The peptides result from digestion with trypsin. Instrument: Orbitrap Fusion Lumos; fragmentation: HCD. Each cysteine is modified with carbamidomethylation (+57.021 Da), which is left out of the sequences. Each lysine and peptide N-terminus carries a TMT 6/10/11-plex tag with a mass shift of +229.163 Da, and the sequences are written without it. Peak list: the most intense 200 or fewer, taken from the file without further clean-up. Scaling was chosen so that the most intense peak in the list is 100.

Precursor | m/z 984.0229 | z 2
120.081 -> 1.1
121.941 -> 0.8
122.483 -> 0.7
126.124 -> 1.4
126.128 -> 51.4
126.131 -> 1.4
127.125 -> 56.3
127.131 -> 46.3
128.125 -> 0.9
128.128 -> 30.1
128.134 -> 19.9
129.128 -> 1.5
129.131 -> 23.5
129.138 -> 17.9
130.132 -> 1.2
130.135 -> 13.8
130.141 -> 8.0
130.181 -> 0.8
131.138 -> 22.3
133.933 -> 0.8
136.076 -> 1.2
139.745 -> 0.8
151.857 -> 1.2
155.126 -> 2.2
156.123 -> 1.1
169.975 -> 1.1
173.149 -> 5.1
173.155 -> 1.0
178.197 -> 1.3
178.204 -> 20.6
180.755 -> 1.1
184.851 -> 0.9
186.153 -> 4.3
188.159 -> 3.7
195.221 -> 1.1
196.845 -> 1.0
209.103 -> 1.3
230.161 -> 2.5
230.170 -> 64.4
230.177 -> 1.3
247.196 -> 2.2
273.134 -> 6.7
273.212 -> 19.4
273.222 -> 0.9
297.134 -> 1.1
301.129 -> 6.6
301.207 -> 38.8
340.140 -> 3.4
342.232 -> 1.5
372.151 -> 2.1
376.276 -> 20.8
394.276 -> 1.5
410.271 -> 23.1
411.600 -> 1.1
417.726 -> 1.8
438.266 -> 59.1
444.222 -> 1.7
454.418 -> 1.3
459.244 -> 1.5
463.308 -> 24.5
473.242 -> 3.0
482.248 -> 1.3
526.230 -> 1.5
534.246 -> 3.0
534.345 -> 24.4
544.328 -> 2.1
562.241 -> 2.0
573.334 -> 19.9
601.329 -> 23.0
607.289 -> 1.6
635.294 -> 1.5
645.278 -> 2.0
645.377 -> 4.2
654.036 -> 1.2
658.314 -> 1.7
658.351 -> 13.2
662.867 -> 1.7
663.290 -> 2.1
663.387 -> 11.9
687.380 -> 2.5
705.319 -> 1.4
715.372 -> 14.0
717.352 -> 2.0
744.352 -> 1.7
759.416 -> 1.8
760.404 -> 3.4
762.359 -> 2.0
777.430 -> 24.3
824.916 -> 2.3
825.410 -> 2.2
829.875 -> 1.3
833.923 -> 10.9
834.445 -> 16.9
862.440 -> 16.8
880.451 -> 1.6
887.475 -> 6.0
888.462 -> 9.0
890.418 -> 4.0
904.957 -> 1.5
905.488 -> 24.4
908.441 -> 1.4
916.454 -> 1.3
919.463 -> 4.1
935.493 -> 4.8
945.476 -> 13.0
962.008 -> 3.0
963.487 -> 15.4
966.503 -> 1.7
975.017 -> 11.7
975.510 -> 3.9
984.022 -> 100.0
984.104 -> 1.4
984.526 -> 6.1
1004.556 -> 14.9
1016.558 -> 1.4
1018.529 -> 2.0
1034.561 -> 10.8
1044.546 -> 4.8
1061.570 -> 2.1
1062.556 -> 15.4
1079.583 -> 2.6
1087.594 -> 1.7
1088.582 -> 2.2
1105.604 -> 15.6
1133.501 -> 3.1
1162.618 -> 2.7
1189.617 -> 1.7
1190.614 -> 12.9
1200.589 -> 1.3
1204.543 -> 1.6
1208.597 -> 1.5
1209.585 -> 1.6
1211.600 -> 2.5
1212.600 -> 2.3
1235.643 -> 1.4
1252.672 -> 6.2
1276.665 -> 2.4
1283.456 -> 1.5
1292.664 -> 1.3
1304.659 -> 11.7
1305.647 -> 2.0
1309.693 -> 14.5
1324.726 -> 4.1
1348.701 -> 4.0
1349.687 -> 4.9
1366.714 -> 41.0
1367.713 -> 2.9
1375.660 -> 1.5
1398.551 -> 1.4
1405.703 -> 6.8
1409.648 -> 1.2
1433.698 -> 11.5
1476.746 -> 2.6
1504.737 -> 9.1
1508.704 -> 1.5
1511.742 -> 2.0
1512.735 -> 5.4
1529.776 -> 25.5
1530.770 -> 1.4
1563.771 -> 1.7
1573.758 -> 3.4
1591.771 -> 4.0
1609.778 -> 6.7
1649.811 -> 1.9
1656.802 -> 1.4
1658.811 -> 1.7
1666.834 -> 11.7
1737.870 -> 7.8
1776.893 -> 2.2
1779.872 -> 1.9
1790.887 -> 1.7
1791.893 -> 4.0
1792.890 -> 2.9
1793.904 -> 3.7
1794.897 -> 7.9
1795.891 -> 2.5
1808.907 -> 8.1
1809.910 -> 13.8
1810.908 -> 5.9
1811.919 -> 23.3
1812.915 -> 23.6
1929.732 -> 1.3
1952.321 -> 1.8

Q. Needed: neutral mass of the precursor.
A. 1966.031 Da, obtained as 2 × (m/z − 1.00728).

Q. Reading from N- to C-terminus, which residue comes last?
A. K, lysine.

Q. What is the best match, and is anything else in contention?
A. AHYGGFTVQNEASK
Confidence in the match: secure

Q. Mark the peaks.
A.
imm F: 120.081
reporter ion: 126.124
reporter ion: 126.128
reporter ion: 126.131
reporter ion: 127.125
reporter ion: 127.131
reporter ion: 128.125
reporter ion: 128.128
reporter ion: 128.134
reporter ion: 129.128
reporter ion: 129.131
reporter ion: 129.138
reporter ion: 130.132
reporter ion: 130.135
reporter ion: 130.141
reporter ion: 131.138
imm Y: 136.076
tag ion: 230.170
int. HY-CO: 273.134
a1+: 273.212
int. HY: 301.129
b1+: 301.207
int. QNE: 372.151
y1+: 376.276
a2+: 410.271
b2+: 438.266
y2+: 463.308
b7-H2O++: 473.242
b7++: 482.248
y3+: 534.345
a3+: 573.334
b3+: 601.329
y4-H2O+: 645.377
b4+: 658.351
y4+: 663.387
a5+: 687.380
b5+: 715.372
b11++: 717.352
b12-NH3++: 744.352
y5-H2O+: 759.416
y5-NH3+: 760.404
y5+: 777.430
y13-H2O++: 824.916
y13++: 833.923
a6+: 834.445
b6+: 862.440
y6-H2O+: 887.475
y6-NH3+: 888.462
y6+: 905.488
a7+: 935.493
b7-H2O+: 945.476
b7+: 963.487
precursor-H2O++: 975.017
precursor++: 984.022
precursor++ iso1: 984.526
y7+: 1004.556
a8+: 1034.561
b8-H2O+: 1044.546
b8+: 1062.556
y8-H2O+: 1087.594
y8-NH3+: 1088.582
y8+: 1105.604
a9+: 1162.618
b9+: 1190.614
y9-NH3+: 1235.643
y9+: 1252.672
a10+: 1276.665
y10-NH3+: 1292.664
b10+: 1304.659
y10+: 1309.693
y11-H2O+: 1348.701
y11-NH3+: 1349.687
y11+: 1366.714
y11+ iso1: 1367.713
a11+: 1405.703
b11+: 1433.698
a12+: 1476.746
b12+: 1504.737
y12+: 1529.776
y12+ iso1: 1530.770
a13+: 1563.771
b13-H2O+: 1573.758
b13+: 1591.771
y13-NH3+: 1649.811
y13+: 1666.834

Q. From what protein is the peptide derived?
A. Fibrinogen beta chain (Fgb, Q8K0E8), residues 344 to 357.

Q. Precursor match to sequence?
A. The deviation from the calculated m/z of 984.0230 is -0.1 ppm.

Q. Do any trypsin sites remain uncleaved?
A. Zero.

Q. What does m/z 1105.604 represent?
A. The ion at m/z 1105.604 is y8+, corresponding to the last 8 residues (TVQNEASK), charge 1+.